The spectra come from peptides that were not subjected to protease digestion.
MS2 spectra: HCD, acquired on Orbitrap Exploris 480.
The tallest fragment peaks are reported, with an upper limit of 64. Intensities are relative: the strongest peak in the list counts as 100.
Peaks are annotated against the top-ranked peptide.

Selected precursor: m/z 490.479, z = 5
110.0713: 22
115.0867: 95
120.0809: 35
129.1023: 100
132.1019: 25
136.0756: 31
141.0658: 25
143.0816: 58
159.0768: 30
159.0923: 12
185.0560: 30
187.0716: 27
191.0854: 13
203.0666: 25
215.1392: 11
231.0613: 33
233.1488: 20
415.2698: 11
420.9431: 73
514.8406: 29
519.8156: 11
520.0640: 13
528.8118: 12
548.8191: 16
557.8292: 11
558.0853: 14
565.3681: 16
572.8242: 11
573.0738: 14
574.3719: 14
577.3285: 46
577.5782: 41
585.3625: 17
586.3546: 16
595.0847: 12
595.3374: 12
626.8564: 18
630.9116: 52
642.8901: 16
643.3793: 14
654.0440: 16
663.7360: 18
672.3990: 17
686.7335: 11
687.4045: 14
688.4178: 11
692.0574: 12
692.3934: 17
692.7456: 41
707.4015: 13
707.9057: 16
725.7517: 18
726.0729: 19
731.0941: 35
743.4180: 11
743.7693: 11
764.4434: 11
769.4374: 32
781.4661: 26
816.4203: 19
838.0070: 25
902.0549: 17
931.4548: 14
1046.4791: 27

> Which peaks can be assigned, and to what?
a2 at 115.0867, F immonium at 120.0809, y1 at 132.1019, b2 at 143.0816, int AD-CO at 159.0768, W immonium at 159.0923, int DS-H2O at 185.0560, int AD at 187.0716, int DS at 203.0666, y2-H2O at 215.1392, int DD at 231.0613, y2 at 233.1488, y10+++ at 420.9431, y9-H2O++ at 565.3681, y9++ at 574.3719, y10++ at 630.9116, y16+++ at 663.7360, y11++ at 688.4178, y17+++ at 692.7456, y18+++ at 731.0941, y19+++ at 769.4374, y12++ at 781.4661, y13++ at 838.0070, y14++ at 902.0549

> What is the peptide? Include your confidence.
* AADDSSVKLWDLRKLKNFKTL (prob. 0.99)

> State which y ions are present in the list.
y1, y2, y9, y10, y11, y12, y13, y14, y16, y17, y18 and y19.

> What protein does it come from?
Pre-mRNA-processing factor 19 (PRPF19, Q9UMS4, Homo sapiens), residues 410 to 430.

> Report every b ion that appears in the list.
b2.